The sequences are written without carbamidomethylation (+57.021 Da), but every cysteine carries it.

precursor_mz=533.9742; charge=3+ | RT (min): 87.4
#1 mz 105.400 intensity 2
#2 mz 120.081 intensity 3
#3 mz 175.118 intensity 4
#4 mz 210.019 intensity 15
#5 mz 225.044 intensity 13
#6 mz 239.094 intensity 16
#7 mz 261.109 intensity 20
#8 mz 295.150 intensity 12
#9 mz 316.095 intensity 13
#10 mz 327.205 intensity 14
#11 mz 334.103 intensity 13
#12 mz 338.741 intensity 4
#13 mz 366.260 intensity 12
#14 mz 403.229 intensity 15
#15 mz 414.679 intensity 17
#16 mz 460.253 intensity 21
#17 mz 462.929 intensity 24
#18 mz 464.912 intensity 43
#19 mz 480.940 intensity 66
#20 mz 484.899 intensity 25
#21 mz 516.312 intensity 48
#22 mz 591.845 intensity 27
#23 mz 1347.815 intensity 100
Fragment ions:
120.08 → imm(F)
175.12 → y_1
327.21 → b_3
403.23 → y_3
516.31 → y_4
Proposed peptides:
  VLNFVVPDSLLVER [90%]
Modifications: none; Theoretical neutral mass: 1598.9032 Da

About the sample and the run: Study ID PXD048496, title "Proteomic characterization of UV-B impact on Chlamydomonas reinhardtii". Sample organism: Chlamydomonas reinhardtii. Sample details: material: cells, membrane-enriched pellet; treatment: control (UV-B blocked); time: 16 h; medium: High Salt Medium. Peptides were produced with trypsin as the protease. Run on Q Exactive HF.